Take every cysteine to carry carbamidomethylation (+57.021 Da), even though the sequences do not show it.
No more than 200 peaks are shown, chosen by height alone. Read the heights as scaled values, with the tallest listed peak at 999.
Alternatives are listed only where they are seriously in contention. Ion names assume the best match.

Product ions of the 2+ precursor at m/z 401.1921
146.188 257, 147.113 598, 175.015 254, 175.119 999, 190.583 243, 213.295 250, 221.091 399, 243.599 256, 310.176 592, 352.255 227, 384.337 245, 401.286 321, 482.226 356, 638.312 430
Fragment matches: y1 +K = 147.113 | y2 +Y = 310.176 | y4 +GD = 482.226 | y6 +GV = 638.312 | b2 +YG = 221.091
Best candidate: YGVGDYK, near certain, 99%
PTMs: none; Formula: C37H52N8O12; Theoretical neutral mass: 800.3705 Da; Precursor error: -1.0 ppm; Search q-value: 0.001; Organism: Homo sapiens; Measured neutral mass: 800.370 Da

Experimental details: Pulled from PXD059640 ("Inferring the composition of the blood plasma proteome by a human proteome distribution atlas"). Species sampled: Homo sapiens. Proteolysis was carried out with trypsin. The mass spectrometer used was Q Exactive, with HCD as the fragmentation method.